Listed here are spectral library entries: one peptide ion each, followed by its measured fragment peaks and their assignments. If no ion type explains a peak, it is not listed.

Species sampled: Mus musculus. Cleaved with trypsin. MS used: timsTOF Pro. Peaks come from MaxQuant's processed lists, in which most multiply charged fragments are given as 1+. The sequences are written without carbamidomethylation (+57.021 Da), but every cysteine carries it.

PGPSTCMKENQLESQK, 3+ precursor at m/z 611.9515
pic 1736.800 / 100 (y15)
pic 1679.774 / 54 (y14)
pic 1718.779 / 17 (y15-18)
pic 362.200 / 15 (y3)
pic 748.349 / 12 (y12^2)
pic 600.242 / 12 (b6)
pic 1662.741 / 10 (y14-17)
pic 846.439 / 7 (y7)
pic 731.282 / 7 (b7)
pic 1394.631 / 6 (y11)
pic 975.472 / 6 (y8)
pic 1472.643 / 5 (b13)
pic 1564.701 / 5 (y13-18)
pic 473.236 / 5 (y4-18)
pic 829.400 / 4 (y7-17)
pic 1687.725 / 4 (b15)
pic 791.867 / 4 (y13^2)
pic 1103.564 / 4 (y9)
pic 715.365 / 4 (y6-17)
pic 1230.528 / 4 (b11)
pic 491.242 / 4 (y4)
pic 732.399 / 3 (y6)
pic 582.234 / 3 (b6-18)
pic 1234.604 / 3 (y10)
Estimated probability: 0.99

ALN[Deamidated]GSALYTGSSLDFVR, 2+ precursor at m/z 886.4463
pic 981.501 / 100 (y9)
pic 1144.557 / 92 (y10)
pic 880.447 / 44 (y8)
pic 1257.640 / 39 (y11)
pic 515.240 / 26 (b6)
pic 736.392 / 23 (y6)
pic 791.399 / 15 (b8)
pic 444.206 / 15 (b5)
pic 1700.844 / 15 (y16)
pic 357.178 / 14 (b4)
pic 497.233 / 14 (b6-18)
pic 378.199 / 10 (internal-LYT)
pic 1415.713 / 9 (y13)
pic 823.423 / 8 (y7)
Estimated probability: 0.95

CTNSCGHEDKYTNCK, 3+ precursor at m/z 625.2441
pic 1873.726 / 100 (parent)
pic 1713.687 / 39 (y14)
pic 1411.577 / 31 (y11)
pic 806.834 / 17 (y13^2)
pic 685.296 / 13 (y5)
pic 522.233 / 10 (y4)
pic 589.250 / 8 (y9-17^2)
pic 421.181 / 7 (y3)
pic 1594.629 / 6 (y13-18)
pic 1057.475 / 6 (y8)
Estimated probability: 0.99

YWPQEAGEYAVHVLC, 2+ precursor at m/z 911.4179
pic 1472.684 / 100 (y13)
pic 1455.673 / 6 (y13-17)
pic 322.154 / 5 (a2)
pic 1658.771 / 4 (y14)
pic 1047.486 / 4 (y9)
pic 775.346 / 3 (b6)
pic 861.422 / 3 (y7)
pic 1118.544 / 2 (y10)
pic 292.129 / 2 (y2)
pic 612.264 / 2 (internal-PQEAGE)
pic 698.366 / 2 (y6)
pic 765.859 / 2 (b13^2)
pic 627.328 / 2 (y5)
Estimated probability: 0.99